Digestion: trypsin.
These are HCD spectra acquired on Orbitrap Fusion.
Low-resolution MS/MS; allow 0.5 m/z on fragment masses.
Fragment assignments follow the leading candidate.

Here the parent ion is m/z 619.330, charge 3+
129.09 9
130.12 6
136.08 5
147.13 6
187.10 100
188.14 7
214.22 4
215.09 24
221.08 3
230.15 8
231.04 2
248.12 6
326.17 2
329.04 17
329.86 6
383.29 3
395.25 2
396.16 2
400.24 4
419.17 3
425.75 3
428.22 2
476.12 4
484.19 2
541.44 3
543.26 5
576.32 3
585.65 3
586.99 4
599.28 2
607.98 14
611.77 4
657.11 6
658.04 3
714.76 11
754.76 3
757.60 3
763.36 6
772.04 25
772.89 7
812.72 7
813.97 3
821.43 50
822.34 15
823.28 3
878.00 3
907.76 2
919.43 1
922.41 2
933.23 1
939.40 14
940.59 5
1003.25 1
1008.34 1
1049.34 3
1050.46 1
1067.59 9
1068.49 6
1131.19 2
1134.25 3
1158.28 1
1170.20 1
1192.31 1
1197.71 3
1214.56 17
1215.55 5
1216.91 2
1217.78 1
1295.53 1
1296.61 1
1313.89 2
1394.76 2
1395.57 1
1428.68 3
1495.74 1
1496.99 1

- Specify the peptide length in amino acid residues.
  Its length is 16 residues.

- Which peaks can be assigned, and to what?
  147.13: y1, 248.12: y2, 395.25: y3, 939.40: y8, 1067.59: y9, 1214.56: y10, 607.98: y10^2+, 1428.68: y12, 714.76: y12^2+, 772.04: y13^2+, 821.43: y14^2+, 878.00: y15^2+, 215.09: b2, 428.22: b4, 543.26: b5, 129.09: y1-H2O, 230.15: y2-H2O, 187.10: a2, 400.24: a4, 940.59: y8 isotope, 1068.49: y9 isotope, 1215.55: y10 isotope

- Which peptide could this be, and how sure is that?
  TIVNDVFQGSMRIFTK
Estimated probability: 99%

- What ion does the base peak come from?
  The ion a2 gives the peak at m/z 187.10; it corresponds to the first 2 residues (TI), charge 1+, minus CO.